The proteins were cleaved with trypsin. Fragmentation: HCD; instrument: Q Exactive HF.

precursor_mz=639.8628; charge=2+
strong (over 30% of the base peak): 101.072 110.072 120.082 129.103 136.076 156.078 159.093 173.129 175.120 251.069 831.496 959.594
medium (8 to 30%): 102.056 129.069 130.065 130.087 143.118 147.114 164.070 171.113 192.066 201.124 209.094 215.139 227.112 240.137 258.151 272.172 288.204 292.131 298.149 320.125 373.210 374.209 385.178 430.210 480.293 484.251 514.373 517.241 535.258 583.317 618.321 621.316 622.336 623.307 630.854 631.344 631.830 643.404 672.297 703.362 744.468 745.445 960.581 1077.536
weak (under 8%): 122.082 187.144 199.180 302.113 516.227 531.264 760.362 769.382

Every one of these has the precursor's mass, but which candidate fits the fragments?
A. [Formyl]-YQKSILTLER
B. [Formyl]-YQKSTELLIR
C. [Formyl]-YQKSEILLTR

Option: B; peptide: [Formyl]-YQKSTELLIR. The b and y ion matches total 8 for A, 10 for B and 8 for C.

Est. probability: 90%
Ion assignments: y7+ at 831.496, immonium Y at 136.076, y1+ at 175.120, y8+ at 959.594, immonium Q at 101.072, y6+ at 744.468, parent-NH3++ at 631.344, parent-H2O++ at 630.854, y8++ at 480.293, immonium E at 102.056, b3-H2O+ at 430.210, b2+ at 320.125, b1+ at 192.066, a2+ at 292.131, y2+ at 288.204, b4+ at 535.258, y4+ at 514.373, b4-H2O+ at 517.241, a1+ at 164.070, b2-H2O+ at 302.113